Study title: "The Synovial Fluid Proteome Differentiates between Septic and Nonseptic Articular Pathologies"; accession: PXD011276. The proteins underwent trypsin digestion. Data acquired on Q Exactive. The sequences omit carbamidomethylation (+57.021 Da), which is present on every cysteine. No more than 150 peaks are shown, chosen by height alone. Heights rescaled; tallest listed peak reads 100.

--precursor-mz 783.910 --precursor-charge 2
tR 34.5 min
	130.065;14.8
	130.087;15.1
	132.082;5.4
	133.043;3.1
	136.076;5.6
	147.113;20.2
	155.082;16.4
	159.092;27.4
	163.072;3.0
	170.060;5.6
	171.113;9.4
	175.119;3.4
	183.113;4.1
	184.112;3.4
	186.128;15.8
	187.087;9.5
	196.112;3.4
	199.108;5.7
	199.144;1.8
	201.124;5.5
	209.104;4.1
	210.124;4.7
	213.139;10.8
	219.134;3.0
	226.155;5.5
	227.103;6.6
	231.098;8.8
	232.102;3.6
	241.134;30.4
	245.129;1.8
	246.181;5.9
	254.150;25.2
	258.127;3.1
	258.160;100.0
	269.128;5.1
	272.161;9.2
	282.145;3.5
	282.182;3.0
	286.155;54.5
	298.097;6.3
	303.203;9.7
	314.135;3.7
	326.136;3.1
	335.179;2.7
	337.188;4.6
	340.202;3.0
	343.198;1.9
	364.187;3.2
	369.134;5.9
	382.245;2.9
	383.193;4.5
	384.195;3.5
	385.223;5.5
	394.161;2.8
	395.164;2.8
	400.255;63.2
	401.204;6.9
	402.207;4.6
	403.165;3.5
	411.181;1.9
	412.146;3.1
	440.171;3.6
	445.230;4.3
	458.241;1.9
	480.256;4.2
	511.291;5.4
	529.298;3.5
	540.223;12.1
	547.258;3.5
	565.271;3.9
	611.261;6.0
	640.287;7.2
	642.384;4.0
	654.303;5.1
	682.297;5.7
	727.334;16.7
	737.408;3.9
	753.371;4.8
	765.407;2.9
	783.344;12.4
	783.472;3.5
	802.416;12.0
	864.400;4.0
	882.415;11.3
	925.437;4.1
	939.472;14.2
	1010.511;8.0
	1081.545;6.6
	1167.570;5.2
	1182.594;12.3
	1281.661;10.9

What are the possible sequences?
* WVVTAAHCIEPGVK (99%)

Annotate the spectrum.
147.113: y1
246.181: y2
303.203: y3
400.255: y4
529.298: y5
642.384: y6
802.416: y7
939.472: y8
1010.511: y9
1081.545: y10
1182.594: y11
1281.661: y12
286.155: b2
385.223: b3
765.407: b7
925.437: b8
1167.570: b10
130.087: y1-NH3
382.245: y4-H2O
511.291: y5-H2O
258.160: a2
737.408: a7
155.082: internal PG
183.113: internal VT-H2O
199.108: internal EP-CO
199.144: internal VV
201.124: internal VT
209.104: internal AH
227.103: internal EP
254.150: internal PGV
272.161: internal VTA
298.097: internal HC
343.198: internal VTAA
369.134: internal AHC
383.193: internal EPGV
403.165: internal CIE
411.181: internal HCI
440.171: internal AAHC
540.223: internal HCIE
133.043: imm. C(cam)
159.092: imm. W